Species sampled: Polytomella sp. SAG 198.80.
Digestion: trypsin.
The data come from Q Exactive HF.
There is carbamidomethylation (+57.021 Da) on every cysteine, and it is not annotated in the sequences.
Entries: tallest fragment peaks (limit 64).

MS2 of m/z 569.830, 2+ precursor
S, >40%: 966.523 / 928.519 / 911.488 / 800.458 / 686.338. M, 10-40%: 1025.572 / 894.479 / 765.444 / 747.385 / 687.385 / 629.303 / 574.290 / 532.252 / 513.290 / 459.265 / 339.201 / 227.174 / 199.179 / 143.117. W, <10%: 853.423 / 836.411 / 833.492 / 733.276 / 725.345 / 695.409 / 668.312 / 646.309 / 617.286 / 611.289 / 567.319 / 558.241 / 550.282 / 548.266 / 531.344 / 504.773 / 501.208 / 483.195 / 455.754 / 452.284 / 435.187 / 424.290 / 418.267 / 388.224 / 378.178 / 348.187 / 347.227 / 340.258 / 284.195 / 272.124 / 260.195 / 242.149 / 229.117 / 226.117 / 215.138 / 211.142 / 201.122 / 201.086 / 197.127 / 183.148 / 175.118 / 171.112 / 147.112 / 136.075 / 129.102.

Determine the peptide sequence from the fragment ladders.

The uncharged mass of the precursor at m/z 569.830 (2+) is 1137.645 Da.

y ladder from the C-terminus, baseline water + proton = 19.018:
y1 175.118: +156.100 = R
y3 388.224: +213.106 = a gap that could be G + R, or N + V
y4 459.265: +71.041 = A
y5 574.290: +115.025 = D
y7 800.458: +226.168 = tentatively L/I + L/I
y8 928.519: +128.061 = Q
y9 1025.572: +97.053 = P
From the final y ion to the full peptide (MH+): 113.08 = L/I

b ladder (N-terminus first), start = proton (1.007):
b2 211.142: +210.135 = a gap that could be L/I + P
b3 339.201: +128.059 = Q
b4 452.284: +113.083 = L/I

b 452.284 plus y 574.290 differs from the neutral mass plus two protons by 113.09 = L/I

Reading, N- to C-terminus: LPQLLDA[gap 213.106]R (unresolved stretches are given as masses). Each L may be isoleucine.

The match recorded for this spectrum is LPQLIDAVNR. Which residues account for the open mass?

Gap 213.106 -> VN (213.111)
The whole peptide comes to 1137.651 Da, against 1137.645 measured.

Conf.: 99%
Fragment assignments: 800.458 y7 | 928.519 y8 | 911.488 y8-NH3 | 574.290 y5 | 459.265 y4 | 1025.572 y9 | 339.201 b3 | 513.290 y9^2 | 227.174 internal-LI | 199.179 internal-LI-CO | 226.117 internal-PQ | 504.773 y9-NH3^2 | 455.754 y8-H2O^2 | 175.118 y1 | 452.284 b4 | 201.122 internal-ID-CO | 183.148 a2 | 211.142 b2 | 424.290 a4 | 388.224 y3 | 229.117 internal-ID
Apparently also in the isolation window: AVAEAYLASLK, charge 2, m/z 568.32; its peaks: 147.112 y1 | 171.112 b2 | 242.149 b3 | 260.195 y2 | 347.227 y3 | 531.344 y5 | 765.444 y7